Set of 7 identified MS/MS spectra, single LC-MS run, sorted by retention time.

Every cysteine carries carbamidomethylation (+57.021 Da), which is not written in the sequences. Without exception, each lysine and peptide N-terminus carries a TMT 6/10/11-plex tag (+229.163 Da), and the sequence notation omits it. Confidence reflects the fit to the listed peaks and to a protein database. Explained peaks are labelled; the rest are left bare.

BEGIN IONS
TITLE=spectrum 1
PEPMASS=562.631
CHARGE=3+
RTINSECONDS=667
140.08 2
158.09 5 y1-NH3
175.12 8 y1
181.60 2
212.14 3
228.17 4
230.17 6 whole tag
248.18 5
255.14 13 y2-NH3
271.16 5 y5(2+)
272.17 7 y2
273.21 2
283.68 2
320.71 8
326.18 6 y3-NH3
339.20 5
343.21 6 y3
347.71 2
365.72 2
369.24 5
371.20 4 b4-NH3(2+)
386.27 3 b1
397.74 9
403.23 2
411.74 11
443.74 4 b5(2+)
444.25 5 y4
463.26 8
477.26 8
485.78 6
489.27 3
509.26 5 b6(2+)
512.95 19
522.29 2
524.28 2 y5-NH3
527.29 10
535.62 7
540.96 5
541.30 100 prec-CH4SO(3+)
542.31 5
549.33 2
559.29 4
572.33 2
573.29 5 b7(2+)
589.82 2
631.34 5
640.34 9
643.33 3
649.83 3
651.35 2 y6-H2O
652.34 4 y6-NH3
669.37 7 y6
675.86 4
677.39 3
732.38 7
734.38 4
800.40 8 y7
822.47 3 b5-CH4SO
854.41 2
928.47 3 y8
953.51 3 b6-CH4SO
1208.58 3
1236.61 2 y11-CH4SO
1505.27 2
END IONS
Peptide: RPM(+15.99)QQMQPTAPR, almost certain, 99%

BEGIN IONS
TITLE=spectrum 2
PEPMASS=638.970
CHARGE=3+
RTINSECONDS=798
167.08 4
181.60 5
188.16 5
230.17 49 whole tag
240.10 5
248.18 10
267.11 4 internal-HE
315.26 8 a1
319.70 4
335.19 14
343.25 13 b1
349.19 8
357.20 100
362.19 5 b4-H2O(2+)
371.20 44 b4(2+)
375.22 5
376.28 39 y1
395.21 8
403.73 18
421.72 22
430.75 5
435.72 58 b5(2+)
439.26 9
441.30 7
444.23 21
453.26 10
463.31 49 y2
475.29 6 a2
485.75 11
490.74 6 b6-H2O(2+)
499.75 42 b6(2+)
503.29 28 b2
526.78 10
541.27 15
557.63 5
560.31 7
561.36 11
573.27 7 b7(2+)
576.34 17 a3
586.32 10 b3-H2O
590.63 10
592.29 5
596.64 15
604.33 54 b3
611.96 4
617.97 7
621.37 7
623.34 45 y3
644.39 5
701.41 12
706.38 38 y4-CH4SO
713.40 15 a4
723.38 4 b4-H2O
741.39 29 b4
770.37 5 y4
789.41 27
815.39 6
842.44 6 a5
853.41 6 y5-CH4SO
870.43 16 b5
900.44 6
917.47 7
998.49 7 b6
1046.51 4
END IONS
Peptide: LCTHEQM(+15.99)M(+15.99)CSK, almost certain, 99%

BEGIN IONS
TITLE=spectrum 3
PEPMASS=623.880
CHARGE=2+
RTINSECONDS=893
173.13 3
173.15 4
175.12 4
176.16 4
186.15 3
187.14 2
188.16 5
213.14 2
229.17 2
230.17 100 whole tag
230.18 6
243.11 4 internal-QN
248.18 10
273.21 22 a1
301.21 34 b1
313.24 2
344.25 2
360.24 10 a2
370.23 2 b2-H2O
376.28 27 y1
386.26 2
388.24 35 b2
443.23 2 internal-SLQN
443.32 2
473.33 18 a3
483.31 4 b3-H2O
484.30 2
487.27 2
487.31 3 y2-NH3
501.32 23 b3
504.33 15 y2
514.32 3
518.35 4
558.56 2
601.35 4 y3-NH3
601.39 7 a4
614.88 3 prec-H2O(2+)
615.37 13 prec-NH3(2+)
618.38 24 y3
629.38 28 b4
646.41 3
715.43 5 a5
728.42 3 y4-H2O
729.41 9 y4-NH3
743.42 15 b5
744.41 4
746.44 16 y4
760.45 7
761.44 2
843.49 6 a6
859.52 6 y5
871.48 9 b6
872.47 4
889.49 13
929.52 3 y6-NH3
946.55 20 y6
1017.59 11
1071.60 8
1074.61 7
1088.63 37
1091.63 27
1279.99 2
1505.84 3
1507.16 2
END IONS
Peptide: ASLQNQK, almost certain, 99%

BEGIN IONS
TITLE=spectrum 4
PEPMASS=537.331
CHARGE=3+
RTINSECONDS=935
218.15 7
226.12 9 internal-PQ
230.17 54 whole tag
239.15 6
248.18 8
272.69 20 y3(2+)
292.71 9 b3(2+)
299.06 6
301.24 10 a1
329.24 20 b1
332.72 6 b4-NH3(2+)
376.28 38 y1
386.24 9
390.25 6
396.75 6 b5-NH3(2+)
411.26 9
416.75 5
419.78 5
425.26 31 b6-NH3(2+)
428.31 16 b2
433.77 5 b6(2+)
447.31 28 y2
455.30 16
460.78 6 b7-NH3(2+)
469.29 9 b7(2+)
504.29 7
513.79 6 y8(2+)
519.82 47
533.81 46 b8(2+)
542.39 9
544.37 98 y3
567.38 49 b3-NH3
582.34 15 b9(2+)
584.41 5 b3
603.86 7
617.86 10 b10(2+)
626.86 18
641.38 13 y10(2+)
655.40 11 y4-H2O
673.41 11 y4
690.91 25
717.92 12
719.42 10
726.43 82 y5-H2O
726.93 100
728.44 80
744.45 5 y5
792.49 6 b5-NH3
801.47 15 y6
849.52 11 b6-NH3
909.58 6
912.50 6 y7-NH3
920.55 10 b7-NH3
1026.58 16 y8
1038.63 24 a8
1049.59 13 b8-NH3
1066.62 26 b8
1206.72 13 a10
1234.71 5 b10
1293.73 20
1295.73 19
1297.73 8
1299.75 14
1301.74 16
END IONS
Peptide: VVRPQGAEPAK, almost certain, 99%

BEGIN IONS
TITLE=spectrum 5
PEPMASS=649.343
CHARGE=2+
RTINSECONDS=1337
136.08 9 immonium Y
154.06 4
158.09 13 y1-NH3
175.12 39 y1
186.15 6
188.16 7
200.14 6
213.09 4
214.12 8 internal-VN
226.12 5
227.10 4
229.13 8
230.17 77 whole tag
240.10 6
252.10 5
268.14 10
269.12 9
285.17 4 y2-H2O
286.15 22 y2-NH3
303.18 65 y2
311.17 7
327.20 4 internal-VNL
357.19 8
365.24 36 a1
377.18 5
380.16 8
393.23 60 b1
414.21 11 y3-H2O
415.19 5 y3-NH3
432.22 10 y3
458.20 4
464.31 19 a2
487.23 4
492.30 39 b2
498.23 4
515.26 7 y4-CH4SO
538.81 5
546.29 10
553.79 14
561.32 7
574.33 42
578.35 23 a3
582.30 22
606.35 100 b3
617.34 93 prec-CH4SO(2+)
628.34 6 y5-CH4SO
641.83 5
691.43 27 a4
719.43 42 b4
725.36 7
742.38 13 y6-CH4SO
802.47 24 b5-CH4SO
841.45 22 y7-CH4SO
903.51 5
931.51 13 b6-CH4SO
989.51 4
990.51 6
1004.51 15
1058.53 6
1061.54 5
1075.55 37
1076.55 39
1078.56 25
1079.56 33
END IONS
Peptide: YVNLM(+15.99)EQR, almost certain, 99%

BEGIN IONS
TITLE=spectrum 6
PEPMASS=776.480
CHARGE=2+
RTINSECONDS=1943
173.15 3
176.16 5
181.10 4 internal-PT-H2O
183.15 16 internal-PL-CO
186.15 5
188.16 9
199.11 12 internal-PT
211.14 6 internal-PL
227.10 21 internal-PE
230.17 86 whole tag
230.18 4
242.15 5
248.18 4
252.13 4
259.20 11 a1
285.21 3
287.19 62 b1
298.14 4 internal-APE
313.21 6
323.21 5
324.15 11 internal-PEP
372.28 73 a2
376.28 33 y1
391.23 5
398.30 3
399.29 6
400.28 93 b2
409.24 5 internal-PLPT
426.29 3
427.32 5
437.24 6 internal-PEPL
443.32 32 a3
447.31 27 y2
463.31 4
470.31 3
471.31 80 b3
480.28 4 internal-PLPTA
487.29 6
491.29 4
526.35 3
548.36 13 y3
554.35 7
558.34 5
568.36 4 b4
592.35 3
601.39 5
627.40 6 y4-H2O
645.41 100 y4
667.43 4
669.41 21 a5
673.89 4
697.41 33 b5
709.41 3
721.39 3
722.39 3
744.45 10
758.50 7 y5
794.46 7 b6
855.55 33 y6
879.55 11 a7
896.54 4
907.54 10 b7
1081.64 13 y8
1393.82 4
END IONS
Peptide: GLAPEPLPTAK, almost certain, 99%

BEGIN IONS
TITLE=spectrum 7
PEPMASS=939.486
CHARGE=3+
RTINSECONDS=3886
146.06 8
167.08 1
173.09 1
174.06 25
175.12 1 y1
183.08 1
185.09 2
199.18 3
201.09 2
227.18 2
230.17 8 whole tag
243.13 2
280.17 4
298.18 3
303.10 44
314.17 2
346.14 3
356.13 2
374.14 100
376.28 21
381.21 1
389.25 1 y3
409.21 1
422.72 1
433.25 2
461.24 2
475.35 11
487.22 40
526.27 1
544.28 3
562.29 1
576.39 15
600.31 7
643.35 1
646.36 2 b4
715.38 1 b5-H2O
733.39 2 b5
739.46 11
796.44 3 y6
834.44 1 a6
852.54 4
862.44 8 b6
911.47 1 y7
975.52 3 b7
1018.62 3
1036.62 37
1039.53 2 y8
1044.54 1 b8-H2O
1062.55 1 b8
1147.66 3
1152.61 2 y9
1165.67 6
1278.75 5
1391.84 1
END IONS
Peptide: TVSESELSTSATELLQDYMLTLR, highly likely, 90%

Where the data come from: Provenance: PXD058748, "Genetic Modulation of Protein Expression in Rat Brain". Sampled organism(s): Rattus norvegicus. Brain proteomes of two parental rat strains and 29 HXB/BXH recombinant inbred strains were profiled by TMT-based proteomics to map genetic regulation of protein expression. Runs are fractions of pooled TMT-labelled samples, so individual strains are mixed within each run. Sample conditions: material: whole brain. Enzymatic digestion was performed using trypsin. For these measurements the instrument was Orbitrap Fusion and fragmentation was done by HCD.